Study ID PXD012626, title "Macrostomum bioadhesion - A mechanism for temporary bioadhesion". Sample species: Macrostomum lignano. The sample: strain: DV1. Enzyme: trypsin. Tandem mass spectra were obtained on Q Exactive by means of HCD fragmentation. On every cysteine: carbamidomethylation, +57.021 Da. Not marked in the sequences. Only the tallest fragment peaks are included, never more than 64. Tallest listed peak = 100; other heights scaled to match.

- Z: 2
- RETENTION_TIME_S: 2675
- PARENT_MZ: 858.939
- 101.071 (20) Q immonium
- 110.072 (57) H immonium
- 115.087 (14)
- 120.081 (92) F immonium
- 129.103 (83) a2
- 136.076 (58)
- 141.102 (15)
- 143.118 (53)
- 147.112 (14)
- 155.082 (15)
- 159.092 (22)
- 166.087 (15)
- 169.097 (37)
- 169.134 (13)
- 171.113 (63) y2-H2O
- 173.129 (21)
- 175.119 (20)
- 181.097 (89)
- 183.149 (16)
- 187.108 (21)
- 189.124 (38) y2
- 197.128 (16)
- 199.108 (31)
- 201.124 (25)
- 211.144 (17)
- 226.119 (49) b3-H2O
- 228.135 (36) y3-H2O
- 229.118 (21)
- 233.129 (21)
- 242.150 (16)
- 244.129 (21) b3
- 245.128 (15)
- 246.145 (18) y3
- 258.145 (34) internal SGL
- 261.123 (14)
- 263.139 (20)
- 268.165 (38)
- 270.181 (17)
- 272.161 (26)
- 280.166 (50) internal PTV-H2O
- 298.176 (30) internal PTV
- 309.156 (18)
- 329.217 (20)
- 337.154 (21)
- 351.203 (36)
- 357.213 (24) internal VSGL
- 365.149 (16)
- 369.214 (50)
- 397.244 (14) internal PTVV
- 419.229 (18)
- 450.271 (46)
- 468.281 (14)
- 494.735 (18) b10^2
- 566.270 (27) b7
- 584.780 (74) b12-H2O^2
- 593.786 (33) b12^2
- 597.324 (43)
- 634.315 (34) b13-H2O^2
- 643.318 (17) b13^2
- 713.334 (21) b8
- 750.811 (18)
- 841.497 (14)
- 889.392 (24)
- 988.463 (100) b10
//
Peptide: VGSGAGHFFQPTVVSGLG [90%]
Modified residues: none
Molecular formula: C78H117N21O23
Intensity explained: 48%
Bond coverage: 8 of 17
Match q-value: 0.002
Neutral mass: 1715.863 Da
Peptide ends: one end was not made by the enzyme
Residues the ladder does not order: V1-S3, G4-H7, F9-Q10, P11-T12, V14-S15, L17-G18